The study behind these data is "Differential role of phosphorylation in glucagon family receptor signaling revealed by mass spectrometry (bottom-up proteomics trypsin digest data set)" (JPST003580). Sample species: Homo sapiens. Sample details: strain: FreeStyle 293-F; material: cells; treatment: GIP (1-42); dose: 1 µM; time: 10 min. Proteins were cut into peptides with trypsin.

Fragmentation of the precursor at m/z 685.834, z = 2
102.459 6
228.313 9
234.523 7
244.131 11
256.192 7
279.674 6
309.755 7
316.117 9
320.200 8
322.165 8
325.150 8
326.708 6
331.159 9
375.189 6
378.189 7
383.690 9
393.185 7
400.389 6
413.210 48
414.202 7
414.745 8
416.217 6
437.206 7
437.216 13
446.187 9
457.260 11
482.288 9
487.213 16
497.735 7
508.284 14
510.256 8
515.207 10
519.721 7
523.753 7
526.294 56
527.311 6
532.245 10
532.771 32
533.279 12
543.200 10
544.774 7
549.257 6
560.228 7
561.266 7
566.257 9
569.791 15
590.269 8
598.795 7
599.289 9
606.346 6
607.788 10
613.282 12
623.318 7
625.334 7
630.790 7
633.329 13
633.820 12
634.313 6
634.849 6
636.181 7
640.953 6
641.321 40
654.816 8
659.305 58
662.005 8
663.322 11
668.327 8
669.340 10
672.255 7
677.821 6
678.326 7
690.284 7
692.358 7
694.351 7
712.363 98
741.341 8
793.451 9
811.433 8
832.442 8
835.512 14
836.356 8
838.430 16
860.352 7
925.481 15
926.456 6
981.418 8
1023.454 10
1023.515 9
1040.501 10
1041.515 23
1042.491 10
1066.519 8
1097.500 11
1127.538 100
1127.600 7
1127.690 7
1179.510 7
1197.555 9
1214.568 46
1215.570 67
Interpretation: [Carbamidomethyl]-VSSDNVADLHEK
Confidence in the match: likely, 80%
Measured neutral mass: 1369.653 Da
Ions assigned: b2 = 244.131; b3 = 331.159; y3 = 413.210; int. ADLH = 437.216; b4 = 446.187; y4-H2O = 508.284; y4 = 526.294; b5-NH3 = 543.200; b5 = 560.228; y11++ = 607.788; y5-H2O = 623.318; y5 = 641.321; b6 = 659.305; y6-H2O = 694.351; y6 = 712.363; y7 = 811.433; y8 = 925.481; y9-NH3 = 1023.454; y9 = 1040.501; y10 = 1127.538; y11-NH3 = 1197.555; y11 = 1214.568; y11 isotope = 1215.570